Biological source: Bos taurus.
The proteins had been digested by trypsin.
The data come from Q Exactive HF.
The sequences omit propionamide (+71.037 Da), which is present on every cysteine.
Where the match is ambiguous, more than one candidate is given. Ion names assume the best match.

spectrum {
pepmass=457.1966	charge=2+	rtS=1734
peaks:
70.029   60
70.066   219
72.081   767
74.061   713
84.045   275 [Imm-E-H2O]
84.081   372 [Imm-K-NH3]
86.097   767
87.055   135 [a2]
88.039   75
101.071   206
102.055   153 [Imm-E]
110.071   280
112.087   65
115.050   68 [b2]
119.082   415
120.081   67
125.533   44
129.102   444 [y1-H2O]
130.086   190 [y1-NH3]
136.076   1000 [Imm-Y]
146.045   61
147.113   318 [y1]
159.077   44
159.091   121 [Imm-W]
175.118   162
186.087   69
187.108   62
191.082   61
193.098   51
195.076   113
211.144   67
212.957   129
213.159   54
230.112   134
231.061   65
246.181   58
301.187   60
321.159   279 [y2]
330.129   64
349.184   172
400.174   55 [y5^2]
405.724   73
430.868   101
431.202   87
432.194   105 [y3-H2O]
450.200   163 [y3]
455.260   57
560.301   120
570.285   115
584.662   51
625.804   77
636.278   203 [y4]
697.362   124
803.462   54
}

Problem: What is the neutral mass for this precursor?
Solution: 912.379 Da, i.e. (m/z − 1.00728) × 2.

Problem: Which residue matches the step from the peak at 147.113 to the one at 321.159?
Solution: The peaks are 174.046 apart, matching cysteine (C) with propionamide with residue mass 174.046.

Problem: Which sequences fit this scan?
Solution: GGYWECK
Confidence in the match: firm, 99%